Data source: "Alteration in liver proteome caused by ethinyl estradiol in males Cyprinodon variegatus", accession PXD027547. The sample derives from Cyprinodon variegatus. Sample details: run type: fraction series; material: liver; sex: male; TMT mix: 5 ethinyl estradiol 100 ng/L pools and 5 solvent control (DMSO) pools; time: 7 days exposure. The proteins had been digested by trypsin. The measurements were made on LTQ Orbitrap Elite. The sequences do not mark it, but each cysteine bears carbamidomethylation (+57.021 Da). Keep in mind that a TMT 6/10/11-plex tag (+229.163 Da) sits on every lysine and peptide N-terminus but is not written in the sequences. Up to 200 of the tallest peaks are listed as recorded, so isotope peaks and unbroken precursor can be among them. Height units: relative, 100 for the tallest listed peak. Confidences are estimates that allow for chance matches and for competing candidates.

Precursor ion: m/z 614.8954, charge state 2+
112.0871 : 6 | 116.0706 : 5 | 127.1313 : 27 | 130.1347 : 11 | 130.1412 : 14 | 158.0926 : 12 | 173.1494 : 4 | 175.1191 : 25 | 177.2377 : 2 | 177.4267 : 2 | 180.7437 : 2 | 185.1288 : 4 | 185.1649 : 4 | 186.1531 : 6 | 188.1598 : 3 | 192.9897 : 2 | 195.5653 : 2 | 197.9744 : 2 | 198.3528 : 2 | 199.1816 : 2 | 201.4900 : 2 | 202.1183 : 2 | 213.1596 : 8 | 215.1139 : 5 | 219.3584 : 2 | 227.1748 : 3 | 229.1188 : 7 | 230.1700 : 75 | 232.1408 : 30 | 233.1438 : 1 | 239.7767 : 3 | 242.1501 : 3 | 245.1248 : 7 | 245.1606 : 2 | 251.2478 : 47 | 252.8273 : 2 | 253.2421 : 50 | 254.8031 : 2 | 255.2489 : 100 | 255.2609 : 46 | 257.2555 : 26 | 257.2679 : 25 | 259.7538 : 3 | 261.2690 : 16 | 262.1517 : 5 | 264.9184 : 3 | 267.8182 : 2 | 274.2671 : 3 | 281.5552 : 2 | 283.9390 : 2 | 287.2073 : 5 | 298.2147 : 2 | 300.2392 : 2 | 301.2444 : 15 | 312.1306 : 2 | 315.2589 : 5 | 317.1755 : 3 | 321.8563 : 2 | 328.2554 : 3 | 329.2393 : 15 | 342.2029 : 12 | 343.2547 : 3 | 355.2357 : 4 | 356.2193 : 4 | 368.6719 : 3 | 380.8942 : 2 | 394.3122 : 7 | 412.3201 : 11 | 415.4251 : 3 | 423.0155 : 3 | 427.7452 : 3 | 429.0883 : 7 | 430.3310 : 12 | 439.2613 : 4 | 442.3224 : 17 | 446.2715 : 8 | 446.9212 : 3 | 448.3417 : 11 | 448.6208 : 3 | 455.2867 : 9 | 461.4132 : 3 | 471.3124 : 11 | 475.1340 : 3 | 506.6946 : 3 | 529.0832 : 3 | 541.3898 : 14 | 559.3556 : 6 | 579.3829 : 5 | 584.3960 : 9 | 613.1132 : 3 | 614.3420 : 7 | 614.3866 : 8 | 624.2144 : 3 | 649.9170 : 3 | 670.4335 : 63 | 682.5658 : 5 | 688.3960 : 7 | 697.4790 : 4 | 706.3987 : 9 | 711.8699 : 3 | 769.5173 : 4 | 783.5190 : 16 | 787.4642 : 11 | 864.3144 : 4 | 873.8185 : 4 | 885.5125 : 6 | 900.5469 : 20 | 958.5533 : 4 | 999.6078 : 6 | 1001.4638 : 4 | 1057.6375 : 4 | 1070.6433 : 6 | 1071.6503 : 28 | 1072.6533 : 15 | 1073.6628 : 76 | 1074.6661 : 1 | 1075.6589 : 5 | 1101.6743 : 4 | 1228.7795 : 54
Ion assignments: 175.12 [y1 +R], 262.15 [y2 +S], 446.27 [y4 +LA], 559.36 [y5 +I], 688.40 [y6 +E], 787.46 [y7 +V], 900.55 [y8 +L], 329.24 [b1 +V], 442.32 [b2 +L], 541.39 [b3 +V], 670.43 [b4 +E], 783.52 [b5 +I], 158.09 [y1-NH3], 245.12 [y2-NH3], 301.24 [a1], 1228.78 [prec], 298.21 [ILA internal], 342.20 [LVE internal], 356.22 [EIL internal], 455.29 [LVEI internal], 112.09 [immonium R-NH3], 230.17 [whole tag], 127.13 [reporter], 130.13 [reporter], 130.14 [reporter]
Candidate: VLVEILASR (secure, 99%)
Elemental formula: C53[13C]4H102N13[15N]O15
Intensity explained: 36%
Cleavages seen: 7 of 8
Neutral mass: 1227.776 Da
Stretches of unproven order: L6-A7